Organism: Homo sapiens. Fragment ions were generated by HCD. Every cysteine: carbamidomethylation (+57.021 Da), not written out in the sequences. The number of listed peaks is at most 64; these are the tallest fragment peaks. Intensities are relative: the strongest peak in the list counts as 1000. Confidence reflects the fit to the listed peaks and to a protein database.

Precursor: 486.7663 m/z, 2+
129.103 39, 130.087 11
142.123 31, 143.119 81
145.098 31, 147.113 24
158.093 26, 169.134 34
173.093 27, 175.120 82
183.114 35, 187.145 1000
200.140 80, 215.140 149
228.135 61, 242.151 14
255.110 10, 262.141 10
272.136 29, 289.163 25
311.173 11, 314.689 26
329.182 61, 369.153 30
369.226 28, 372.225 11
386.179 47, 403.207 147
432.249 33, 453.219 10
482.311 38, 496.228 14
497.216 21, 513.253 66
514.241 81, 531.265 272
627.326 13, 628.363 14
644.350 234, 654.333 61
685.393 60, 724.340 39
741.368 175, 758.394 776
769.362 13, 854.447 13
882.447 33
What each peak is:
175.120 → y1 +R
289.163 → y2 +N
403.207 → y3 +N
531.265 → y4 +Q
644.350 → y5 +L
758.394 → y6 +N
215.140 → b2 +TL
329.182 → b3 +N
158.093 → y1-NH3
272.136 → y2-NH3
386.179 → y3-NH3
513.253 → y4-H2O
514.241 → y4-NH3
627.326 → y5-NH3
741.368 → y6-NH3
854.447 → y7-NH3
311.173 → b3-H2O
187.145 → a2
200.140 → int(LN-CO)
228.135 → int(LN)
242.151 → int(LQ)
Candidate: TLNLQNNR, 0.99
Elemental formula: C39H69N15O14; Calculated mass: 971.5148 Da; Precursor mass error: +3.3 ppm; Intensity explained: 81%; Source protein: Podocan (PODN, Q7Z5L7); Position in protein: 124-131; Precursor neutral mass: 971.518 Da